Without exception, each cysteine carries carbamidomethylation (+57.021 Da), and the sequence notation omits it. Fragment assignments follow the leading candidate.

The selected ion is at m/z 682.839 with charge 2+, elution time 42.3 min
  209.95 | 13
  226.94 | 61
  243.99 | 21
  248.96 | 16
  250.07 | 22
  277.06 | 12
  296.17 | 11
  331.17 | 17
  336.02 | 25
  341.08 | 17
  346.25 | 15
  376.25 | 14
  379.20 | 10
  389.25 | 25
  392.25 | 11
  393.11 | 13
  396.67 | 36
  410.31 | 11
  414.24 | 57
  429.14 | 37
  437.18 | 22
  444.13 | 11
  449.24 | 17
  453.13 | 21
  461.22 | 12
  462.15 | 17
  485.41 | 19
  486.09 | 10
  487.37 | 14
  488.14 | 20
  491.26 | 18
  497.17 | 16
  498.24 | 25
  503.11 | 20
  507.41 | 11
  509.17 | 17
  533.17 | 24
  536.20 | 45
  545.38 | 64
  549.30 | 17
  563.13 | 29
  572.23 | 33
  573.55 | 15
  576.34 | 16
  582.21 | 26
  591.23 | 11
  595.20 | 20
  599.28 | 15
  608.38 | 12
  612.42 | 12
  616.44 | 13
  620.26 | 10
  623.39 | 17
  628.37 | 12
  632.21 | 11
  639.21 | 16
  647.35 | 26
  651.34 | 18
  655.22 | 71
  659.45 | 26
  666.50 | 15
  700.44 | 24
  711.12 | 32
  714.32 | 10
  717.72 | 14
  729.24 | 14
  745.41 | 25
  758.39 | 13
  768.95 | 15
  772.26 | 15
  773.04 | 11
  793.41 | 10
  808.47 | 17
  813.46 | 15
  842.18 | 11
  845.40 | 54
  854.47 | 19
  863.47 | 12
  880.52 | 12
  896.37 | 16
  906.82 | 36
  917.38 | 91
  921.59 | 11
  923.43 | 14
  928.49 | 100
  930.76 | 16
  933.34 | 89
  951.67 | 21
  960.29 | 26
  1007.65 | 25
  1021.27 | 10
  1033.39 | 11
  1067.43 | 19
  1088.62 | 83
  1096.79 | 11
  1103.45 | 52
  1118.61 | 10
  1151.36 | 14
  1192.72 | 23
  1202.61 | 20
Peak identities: y4 (414.24); y5 +A (485.41); y6 +S (572.23); y7 +Q (700.44); y10 +GNG (928.49); y11 +C (1088.62); b2 +IY (277.06); b3 +C (437.18); b5 +GN (608.38); b7 +GQ (793.41); b5-NH3 (591.23); b6-H2O (647.35); b9-H2O (933.34)
Proposed peptide: IYCGNGQSAPVAK (99%)
PTMs: only the fixed ones; Formula: C58H93N17O19S; Share of listed intensity explained: 22%; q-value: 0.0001; Observed mass: 1363.663 Da; Order taken from the database: I1-Y2, G4-N5, P10-K13

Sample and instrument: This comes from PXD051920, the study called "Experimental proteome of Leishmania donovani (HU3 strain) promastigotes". Biological source: Leishmania donovani. Conditions of this sample: strain: HU3; material: promastigote cells; time: mid-logarithmic growth phase; medium: RPMI with 10% fetal bovine serum and hemin. Cleaved with trypsin. Acquisition was done on LTQ Orbitrap Velos. Fragments were measured at unit resolution, so match them within 0.5 m/z.